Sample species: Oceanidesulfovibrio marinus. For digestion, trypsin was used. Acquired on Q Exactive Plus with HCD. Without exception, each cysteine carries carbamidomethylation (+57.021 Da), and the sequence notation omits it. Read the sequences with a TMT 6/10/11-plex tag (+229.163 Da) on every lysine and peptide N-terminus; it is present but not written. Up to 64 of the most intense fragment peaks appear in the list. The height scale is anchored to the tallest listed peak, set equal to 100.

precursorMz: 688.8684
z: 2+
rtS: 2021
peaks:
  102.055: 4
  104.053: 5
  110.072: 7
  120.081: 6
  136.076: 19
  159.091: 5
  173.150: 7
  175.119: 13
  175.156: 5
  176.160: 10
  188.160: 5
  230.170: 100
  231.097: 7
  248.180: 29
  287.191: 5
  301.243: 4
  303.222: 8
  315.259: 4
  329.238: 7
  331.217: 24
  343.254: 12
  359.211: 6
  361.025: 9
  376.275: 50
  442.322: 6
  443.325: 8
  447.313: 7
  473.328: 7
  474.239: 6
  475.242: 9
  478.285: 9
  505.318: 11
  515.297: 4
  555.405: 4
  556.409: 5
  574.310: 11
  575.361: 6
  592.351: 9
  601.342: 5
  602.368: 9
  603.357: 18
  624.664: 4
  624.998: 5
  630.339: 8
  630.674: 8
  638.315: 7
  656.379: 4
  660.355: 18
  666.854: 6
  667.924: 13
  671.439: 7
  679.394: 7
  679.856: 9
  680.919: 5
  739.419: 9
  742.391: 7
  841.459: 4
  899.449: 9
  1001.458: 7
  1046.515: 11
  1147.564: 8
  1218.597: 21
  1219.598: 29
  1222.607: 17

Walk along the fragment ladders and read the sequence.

At charge 2+, a precursor m/z of 688.8684 gives a neutral mass of 1375.722 Da.

y series read C-terminus first; origin at water plus a proton (19.018):
y1 376.275: +357.257 = K(+229.16)
y2 505.318: +129.043 = E
y3 592.351: +87.033 = S
y4 739.419: +147.068 = F
y5 899.449: +160.030 = C(+57.02)
y6 1046.515: +147.066 = F
Step from the final y ion to the whole peptide (MH+): 330.21 = T with the terminal +229.16

The b series goes from the N-terminus, and its starting value is a proton (1.007):
b1 331.217: +330.210 = T with the terminal +229.16
b2 478.285: +147.068 = F
b3 638.315: +160.030 = C(+57.02)
b ion 1001.458: +363.143 = a gap that this step does not resolve
Step from the final b ion to the whole peptide (MH+ - H2O): 357.26 = K(+229.16)

TFCFSEK is the matched peptide, and its calculated mass is 1375.721 Da.

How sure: 99%
Fragment matches:
y1 +K: 376.28
y2 +E: 505.32
y3 +S: 592.35
y4 +F: 739.42
y5 +C: 899.45
y6 +F: 1046.52
b1 +T: 331.22
b2 +F: 478.29
b3 +C: 638.32
b6 +FSE: 1001.46
a1: 303.22
p-H2O²⁺: 679.86
E immonium: 102.06
F immonium: 120.08
intact tag: 230.17